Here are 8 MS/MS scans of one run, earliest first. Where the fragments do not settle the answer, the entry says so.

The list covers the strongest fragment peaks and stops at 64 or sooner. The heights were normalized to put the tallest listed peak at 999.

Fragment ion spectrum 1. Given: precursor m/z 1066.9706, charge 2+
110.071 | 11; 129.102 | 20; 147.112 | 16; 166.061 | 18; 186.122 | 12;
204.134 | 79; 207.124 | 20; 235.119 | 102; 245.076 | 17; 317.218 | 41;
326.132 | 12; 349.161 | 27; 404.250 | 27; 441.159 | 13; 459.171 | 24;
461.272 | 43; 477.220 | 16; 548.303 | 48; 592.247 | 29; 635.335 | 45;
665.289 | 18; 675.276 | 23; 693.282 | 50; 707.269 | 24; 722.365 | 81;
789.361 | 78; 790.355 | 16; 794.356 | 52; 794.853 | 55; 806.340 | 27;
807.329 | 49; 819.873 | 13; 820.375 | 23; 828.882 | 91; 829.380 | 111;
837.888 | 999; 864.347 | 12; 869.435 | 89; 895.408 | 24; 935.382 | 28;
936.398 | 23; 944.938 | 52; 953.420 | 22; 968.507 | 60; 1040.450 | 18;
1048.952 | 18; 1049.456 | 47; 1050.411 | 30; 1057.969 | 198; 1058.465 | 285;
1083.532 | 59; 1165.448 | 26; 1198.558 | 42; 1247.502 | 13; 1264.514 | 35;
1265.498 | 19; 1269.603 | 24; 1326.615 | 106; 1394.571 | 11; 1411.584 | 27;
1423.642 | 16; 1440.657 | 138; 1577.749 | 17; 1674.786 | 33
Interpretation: EDVDPHNGADDVFSSSGSLGK
Assignment confidence: 0.99
Modifications: none | Backbone bonds with an ion: 19 of 20 | Source protein: MRG/MORF4L-binding protein (MRGBP, Q9NV56) | Taxon: Homo sapiens | Precursor neutral mass: 2131.927 Da
Fragment assignments: 837.89 y17²⁺, 1058.47 precursor-NH3²⁺, 1057.97 precursor-H2O²⁺, 1440.66 y15, 829.38 y17-NH3²⁺, 1326.62 y14, 235.12 internal PH, 828.88 y17-H2O²⁺, 869.44 y9, 722.37 y8, 204.13 y2, 789.36 y16²⁺, 968.51 y10, 1083.53 y11, 944.94 y19²⁺, 693.28 b6, 807.33 b7, 548.30 y6, 635.34 y7, 461.27 y5, 1198.56 y12, 317.22 y3, 1264.51 b12, 1050.41 b10, 592.25 internal PHNGAD, 935.38 b9, 349.16 internal PHN, 1411.58 b13, 404.25 y4, 1165.45 b11, 1269.60 y13, 895.41 y18²⁺, 459.17 b4, 675.28 b6-H2O, 129.10 y1-H2O, 207.12 internal PH-CO, 665.29 a6, 245.08 b2, 477.22 internal PHNGA, 1423.64 y15-NH3, 147.11 y1, 441.16 b4-H2O, 186.12 y2-H2O, 326.13 b3-H2O, 864.35 b8, 110.07 H immonium

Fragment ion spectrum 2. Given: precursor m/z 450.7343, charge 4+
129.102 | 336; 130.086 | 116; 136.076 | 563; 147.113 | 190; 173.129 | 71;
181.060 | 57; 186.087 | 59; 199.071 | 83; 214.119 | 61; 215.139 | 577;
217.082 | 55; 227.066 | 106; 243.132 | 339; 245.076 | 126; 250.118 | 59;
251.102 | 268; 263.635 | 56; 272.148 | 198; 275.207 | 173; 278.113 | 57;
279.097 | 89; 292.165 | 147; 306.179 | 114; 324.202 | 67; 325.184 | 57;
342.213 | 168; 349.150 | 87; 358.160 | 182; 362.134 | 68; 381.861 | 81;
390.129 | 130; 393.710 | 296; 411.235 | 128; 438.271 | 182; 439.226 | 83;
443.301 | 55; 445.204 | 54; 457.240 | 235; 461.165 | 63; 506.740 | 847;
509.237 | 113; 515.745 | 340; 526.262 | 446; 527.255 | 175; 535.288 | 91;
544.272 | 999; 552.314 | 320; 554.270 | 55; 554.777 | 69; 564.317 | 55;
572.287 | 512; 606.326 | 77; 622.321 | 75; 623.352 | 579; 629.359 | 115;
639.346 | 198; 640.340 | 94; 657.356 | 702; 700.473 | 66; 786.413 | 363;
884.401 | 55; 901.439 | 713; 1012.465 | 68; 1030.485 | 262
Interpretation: KNVDSILEDYANYKK
Assignment confidence: 0.99
Modifications: none | Backbone bonds with an ion: 12 of 14 | Source protein: Mortality factor 4-like protein 1 (MORF4L1, Q9UBU8) | Taxon: Homo sapiens | Precursor neutral mass: 1798.908 Da
Fragment assignments: 544.27 b5, 506.74 y8-H2O²⁺, 901.44 y7, 657.36 b6, 623.35 y5, 215.14 internal LE-CO, 136.08 Y immonium, 572.29 y9²⁺, 526.26 b5-H2O, 786.41 y6, 515.75 y8²⁺, 243.13 internal LE, 129.10 y1-H2O, 552.31 y4, 393.71 y6²⁺, 251.10 internal DY-CO, 1030.49 y8, 457.24 b4, 639.35 b6-H2O, 147.11 y1, 358.16 internal LED, 438.27 y3, 275.21 y2, 342.21 b3, 292.17 internal YK, 245.08 internal ED, 130.09 y1-NH3, 629.36 a6, 227.07 internal ED-H2O, 535.29 y4-NH3, 279.10 internal DY, 349.15 internal YAN, 439.23 b4-H2O, 381.86 y9³⁺, 606.33 y5-NH3, 1012.47 y8-H2O, 324.20 b3-H2O, 214.12 internal NV, 250.12 internal NY-CO, 186.09 internal AN, 278.11 internal NY, 325.18 b3-NH3, 263.64 b5-H2O²⁺, 217.08 internal ED-CO

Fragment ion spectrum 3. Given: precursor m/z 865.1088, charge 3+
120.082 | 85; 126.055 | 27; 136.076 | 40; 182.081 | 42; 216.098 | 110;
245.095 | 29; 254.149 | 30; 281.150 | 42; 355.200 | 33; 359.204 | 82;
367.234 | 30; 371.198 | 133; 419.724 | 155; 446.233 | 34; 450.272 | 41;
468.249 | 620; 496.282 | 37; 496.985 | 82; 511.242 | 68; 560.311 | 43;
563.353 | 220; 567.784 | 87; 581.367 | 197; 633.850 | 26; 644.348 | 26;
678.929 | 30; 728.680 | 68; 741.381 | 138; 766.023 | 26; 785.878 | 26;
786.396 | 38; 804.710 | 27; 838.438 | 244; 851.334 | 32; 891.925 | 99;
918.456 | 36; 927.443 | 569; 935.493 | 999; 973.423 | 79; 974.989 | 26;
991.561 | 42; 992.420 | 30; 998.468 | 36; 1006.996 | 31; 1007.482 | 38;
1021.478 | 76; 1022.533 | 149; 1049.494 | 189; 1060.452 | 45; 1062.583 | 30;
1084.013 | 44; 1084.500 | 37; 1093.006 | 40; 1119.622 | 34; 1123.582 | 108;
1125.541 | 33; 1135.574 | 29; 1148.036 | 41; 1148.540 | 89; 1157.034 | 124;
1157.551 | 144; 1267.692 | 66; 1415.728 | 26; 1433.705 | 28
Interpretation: TPGVLLPGAGGAAGFGM(ox)TSPPPPTSPSR
Assignment confidence: 0.90
Modifications: oxidation on M17 | Backbone bonds with an ion: 13 of 27 | Precursor neutral mass: 2592.305 Da
Fragment assignments: 935.49 y9, 468.25 y9²⁺, 838.44 y8, 563.35 b6-H2O, 581.37 b6, 419.72 y8²⁺, 1022.53 y10, 741.38 y7, 371.20 y7²⁺, 1123.58 y11, 120.08 F immonium, 359.20 y3, 991.56 b12, 450.27 b5-H2O, 918.46 y9-NH3, 998.47 y22-NH3²⁺, 446.23 y4, 1119.62 b14, 355.20 b4, 1007.00 y22²⁺, 367.23 internal PGVL, 254.15 internal PGV, 1062.58 b13, 644.35 y6

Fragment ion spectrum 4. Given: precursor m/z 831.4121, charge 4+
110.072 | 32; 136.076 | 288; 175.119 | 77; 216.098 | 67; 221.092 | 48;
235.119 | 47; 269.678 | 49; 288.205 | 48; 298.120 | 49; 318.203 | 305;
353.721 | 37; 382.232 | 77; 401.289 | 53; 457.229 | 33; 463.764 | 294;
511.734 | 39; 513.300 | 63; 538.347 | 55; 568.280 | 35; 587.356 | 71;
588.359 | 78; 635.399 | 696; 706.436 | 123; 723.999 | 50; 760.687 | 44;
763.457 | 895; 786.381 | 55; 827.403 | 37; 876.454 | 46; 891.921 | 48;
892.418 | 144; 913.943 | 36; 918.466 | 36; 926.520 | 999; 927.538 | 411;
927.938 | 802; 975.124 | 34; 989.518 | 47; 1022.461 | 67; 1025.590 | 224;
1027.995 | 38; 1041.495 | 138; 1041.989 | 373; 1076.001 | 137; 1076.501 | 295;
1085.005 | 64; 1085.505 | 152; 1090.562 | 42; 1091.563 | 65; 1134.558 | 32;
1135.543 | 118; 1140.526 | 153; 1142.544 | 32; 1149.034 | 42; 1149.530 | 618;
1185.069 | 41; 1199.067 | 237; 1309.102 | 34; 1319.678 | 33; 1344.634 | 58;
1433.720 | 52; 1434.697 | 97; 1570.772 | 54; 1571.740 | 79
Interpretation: FERPQ(deam)YAEILADHPDAPMSQVYGAPHLLR
Assignment confidence: 0.99
Modifications: deamidation on Q5 | Backbone bonds with an ion: 18 of 28 | Source protein: Mortality factor 4-like protein 1 (MORF4L1, Q9UBU8) | Taxon: Homo sapiens | Precursor neutral mass: 3321.619 Da
Fragment assignments: 926.52 y8, 763.46 y7, 927.94 b16²⁺, 635.40 y5, 1149.53 b20²⁺, 1041.99 b18²⁺, 318.20 y5²⁺, 1076.50 b19-H2O²⁺, 463.76 y8²⁺, 136.08 Y immonium, 1199.07 b21²⁺, 1025.59 y9, 1140.53 b20-H2O²⁺, 1085.51 b19²⁺, 892.42 b15²⁺, 706.44 y6, 1135.54 b9, 1434.70 b12, 1571.74 b13, 175.12 y1, 382.23 y7²⁺, 216.10 internal SQ, 1022.46 b8, 513.30 y9²⁺, 1344.63 b24²⁺, 538.35 y4, 786.38 b13²⁺, 401.29 y3, 724.00 b19³⁺, 269.68 y4²⁺, 221.09 internal YG, 288.21 y2, 235.12 internal HP, 876.45 y16²⁺, 511.73 b8²⁺, 353.72 y6²⁺, 568.28 b9²⁺, 1309.10 b23²⁺, 1319.68 b11, 110.07 H immonium

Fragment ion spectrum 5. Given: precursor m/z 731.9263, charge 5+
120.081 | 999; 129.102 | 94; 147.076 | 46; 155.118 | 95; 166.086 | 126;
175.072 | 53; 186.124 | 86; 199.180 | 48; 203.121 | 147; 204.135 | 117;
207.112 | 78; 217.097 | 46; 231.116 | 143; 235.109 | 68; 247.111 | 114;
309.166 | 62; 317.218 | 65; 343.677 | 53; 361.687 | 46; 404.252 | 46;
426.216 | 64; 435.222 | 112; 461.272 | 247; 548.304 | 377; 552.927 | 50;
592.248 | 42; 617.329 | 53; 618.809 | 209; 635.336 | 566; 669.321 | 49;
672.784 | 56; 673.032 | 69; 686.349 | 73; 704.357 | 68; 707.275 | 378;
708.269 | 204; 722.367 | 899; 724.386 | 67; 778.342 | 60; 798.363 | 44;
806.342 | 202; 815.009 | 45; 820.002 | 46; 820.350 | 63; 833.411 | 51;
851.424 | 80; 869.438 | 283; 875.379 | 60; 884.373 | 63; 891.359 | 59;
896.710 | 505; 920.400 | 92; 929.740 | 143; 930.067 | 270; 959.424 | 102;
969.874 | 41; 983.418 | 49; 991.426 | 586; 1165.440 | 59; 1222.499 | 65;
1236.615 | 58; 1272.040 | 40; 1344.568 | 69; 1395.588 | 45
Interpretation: VMIEEEMKEEM(ox)KEDVDPHNGADDVFSSSGSLGK
Assignment confidence: 0.45
Other candidates: VMIEEEM(ox)KEEMKEDVDPHNGADDVFSSSGSLGK [0.40]; VM(ox)IEEEMKEEMKEDVDPHNGADDVFSSSGSLGK [0.05]
Source protein: MRG/MORF4L-binding protein (MRGBP, Q9NV56) | Taxon: Homo sapiens | Precursor neutral mass: 3654.595 Da
Fragment assignments (top candidate): 120.08 F immonium, 722.37 y8, 991.43 b16²⁺, 635.34 y7, 896.71 b23³⁺, 548.30 y6, 869.44 y9, 930.07 b24³⁺ 13C, 461.27 y5, 203.12 a2, 929.74 b24³⁺, 231.12 b2, 204.14 y2, 435.22 y9²⁺, 129.10 y1-H2O, 186.12 y2-H2O, 851.42 y9-H2O, 207.11 internal FS-CO, 1344.57 b23²⁺, 704.36 y8-H2O, 235.11 internal FS, 317.22 y3, 426.22 y9-H2O²⁺, 884.37 b14²⁺, 309.17 y7-H2O²⁺, 875.38 b14-H2O²⁺, 617.33 y7-H2O, 175.07 internal SS, 217.10 internal FS-H2O, 404.25 y4, 361.69 y8²⁺, 147.08 internal SS-CO, 1395.59 b11, 592.25 internal PHNGAD

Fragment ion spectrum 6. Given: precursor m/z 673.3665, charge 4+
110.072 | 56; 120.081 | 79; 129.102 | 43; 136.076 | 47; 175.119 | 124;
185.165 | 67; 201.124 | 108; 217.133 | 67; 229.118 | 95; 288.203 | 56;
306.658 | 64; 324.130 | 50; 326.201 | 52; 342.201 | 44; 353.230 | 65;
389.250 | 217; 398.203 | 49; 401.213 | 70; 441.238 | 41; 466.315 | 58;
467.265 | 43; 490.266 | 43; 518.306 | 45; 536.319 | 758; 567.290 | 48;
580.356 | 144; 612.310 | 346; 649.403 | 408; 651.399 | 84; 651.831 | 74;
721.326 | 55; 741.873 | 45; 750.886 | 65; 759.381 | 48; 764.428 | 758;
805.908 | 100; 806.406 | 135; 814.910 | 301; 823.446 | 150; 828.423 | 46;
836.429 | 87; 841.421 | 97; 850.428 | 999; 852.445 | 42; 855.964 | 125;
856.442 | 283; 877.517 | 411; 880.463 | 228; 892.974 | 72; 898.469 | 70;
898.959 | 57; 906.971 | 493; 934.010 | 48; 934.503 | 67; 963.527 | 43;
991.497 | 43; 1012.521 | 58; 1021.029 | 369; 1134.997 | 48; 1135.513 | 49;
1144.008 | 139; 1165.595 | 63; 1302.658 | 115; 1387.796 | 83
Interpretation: RPVINAGDGVGEHPTQALLDIFTIR isolated at M+1
Assignment confidence: 0.90
Modifications: none | Backbone bonds with an ion: 19 of 24 | Source protein: Multifunctional protein CAD (CAD, P27708) | Taxon: Homo sapiens | Precursor neutral mass: 2689.437 Da (M+1 peak)
Fragment assignments: 850.43 b17²⁺, 536.32 y4, 764.43 y6, 906.97 b18²⁺, 877.52 y7, 649.40 y5, 1021.03 b20²⁺, 814.91 b16²⁺, 880.46 b9, 389.25 y3, 823.45 b8, 580.36 b5, 806.41 b16-H2O²⁺ 13C, 855.96 y15²⁺, 175.12 y1, 1302.66 b13, 201.12 internal LD-CO, 805.91 b16-H2O²⁺, 841.42 b17-H2O²⁺, 229.12 internal LD, 651.40 b6, 1387.80 y12, 120.08 F immonium, 651.83 b13²⁺, 898.47 b18-NH3²⁺, 934.50 y17²⁺ 13C, 750.89 b15²⁺, 353.23 b3, 1165.60 b12, 1012.52 b20-NH3²⁺, 466.32 b4, 288.20 y2, 110.07 H immonium, 326.20 b6²⁺, 324.13 internal GEH, 398.20 internal PTQA, 567.29 b17³⁺, 934.01 y17²⁺, 741.87 b15-H2O²⁺, 518.31 y4-H2O, 342.20 internal LLD, 490.27 b10²⁺

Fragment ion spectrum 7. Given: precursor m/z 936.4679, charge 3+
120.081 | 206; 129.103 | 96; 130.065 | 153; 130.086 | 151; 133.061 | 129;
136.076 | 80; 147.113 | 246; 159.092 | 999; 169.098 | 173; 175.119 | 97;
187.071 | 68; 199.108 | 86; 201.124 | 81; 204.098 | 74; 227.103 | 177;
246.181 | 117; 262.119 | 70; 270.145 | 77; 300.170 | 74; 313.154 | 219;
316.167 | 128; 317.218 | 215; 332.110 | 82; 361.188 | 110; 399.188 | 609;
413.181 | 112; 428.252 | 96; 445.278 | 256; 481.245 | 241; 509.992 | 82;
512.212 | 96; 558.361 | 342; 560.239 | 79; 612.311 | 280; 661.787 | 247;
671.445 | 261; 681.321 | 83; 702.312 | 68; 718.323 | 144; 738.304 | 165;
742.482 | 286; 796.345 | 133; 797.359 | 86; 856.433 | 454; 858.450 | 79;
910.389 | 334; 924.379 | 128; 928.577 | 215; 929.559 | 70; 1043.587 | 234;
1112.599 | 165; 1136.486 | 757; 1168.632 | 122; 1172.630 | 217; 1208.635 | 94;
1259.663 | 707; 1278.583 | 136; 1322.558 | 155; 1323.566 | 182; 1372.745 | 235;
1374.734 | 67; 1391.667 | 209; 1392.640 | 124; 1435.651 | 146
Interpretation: PTAEPGQDNPEWLISEDWALLQAVK
Assignment confidence: 0.99
Modifications: none | Backbone bonds with an ion: 19 of 24 | Source protein: E1A-binding protein p400 (EP400, Q96L91) | Taxon: Homo sapiens | Precursor neutral mass: 2806.382 Da
Fragment assignments: 159.09 W immonium, 1136.49 b11, 1259.66 y11, 399.19 b4, 558.36 y5, 910.39 b9, 742.48 y7, 671.45 y6, 445.28 y4, 147.11 y1, 1372.75 y12, 1043.59 y9, 1172.63 y10, 317.22 y3, 1323.57 b12 13C, 227.10 internal EP, 1322.56 b12, 130.09 y1-NH3, 1435.65 b13, 796.35 b8, 246.18 y2, 413.18 internal PEW, 512.21 internal PGQDN, 129.10 y1-H2O, 428.25 y4-NH3, 199.11 b2, 681.32 b7, 332.11 internal SED, 201.12 internal IS, 270.15 b3, 300.17 internal WL

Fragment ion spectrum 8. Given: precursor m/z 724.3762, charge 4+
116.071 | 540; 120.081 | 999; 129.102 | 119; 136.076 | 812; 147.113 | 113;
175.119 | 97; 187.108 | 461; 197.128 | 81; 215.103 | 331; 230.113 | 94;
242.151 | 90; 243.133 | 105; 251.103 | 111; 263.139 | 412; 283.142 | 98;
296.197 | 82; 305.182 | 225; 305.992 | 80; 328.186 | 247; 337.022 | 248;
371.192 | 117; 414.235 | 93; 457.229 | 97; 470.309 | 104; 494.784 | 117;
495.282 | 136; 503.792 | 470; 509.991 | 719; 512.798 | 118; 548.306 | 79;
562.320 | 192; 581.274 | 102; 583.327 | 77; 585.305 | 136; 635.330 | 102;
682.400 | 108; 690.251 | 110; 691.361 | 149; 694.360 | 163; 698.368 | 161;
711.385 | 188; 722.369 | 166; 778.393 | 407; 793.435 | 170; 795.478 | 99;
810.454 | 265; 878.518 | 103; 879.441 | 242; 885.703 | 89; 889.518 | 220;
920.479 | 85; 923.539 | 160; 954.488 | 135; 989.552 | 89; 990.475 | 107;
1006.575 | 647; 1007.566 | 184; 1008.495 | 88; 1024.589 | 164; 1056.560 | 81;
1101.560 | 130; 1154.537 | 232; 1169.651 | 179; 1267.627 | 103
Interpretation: DVLEQIQQFLATQLIM(ox)QTSESGISAK
Assignment confidence: 0.99
Modifications: oxidation on M16 | Backbone bonds with an ion: 14 of 25 | Source protein: Bromodomain-containing protein 8 (BRD8, Q9H0E9) | Taxon: Homo sapiens | Precursor neutral mass: 2893.476 Da
Fragment assignments: 120.08 F immonium, 187.11 a2, 778.39 y8, 215.10 b2, 328.19 b3, 879.44 y9, 1154.54 y11, 305.18 y3, 562.32 y6, 698.37 b6, 691.36 y7, 954.49 b8, 1101.56 b9, 129.10 y1-H2O, 371.19 internal LEQ, 147.11 y1, 990.48 y10-NH3, 1267.63 y12, 457.23 b4, 414.24 internal LATQ

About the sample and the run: Species: Homo sapiens. Proteins were subjected to digestion with trypsin. Ion dissociation was performed by HCD.